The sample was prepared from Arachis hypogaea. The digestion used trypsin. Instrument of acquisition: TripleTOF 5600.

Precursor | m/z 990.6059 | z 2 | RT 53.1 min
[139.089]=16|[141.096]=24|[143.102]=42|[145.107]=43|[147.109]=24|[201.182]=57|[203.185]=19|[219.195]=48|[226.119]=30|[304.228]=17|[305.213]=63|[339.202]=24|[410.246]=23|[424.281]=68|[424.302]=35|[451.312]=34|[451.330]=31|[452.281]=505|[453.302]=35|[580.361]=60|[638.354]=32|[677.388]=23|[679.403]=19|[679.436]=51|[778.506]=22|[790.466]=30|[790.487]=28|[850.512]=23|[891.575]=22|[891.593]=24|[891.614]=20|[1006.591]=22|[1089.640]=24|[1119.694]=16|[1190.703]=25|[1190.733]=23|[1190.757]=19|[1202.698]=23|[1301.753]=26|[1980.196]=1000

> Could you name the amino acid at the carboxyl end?
Lysine, written K.

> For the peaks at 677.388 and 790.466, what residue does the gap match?
The interval measures 113.078 and matches leucine or isoleucine (L/I), residue mass 113.084.

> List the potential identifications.
- (itraq8)-FPQIALDLVVEK(itraq8)	0.99

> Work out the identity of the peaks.
305.213 tag ion
339.202 int PQI
424.281 a(1)
451.312 y(1)
452.281 b(1)
580.361 y(2)
677.388 b(3)
679.436 y(3)
778.506 y(4)
790.466 b(4)
891.575 y(5)
1006.591 y(6)
1089.640 b(7)
1119.694 y(7)
1190.733 y(8)
1202.698 b(8)
1301.753 b(9)
1980.196 parent

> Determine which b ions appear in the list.
b1, b3, b4, b7, b8 and b9.

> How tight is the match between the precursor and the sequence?
The theoretical m/z is 990.6031, which gives an error of +2.8 ppm.

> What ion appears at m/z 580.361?
The ion y(2) gives the peak at m/z 580.361; it corresponds to the last 2 residues (EK), charge 1+.

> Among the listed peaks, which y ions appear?
y1, y2, y3, y4, y5, y6, y7 and y8.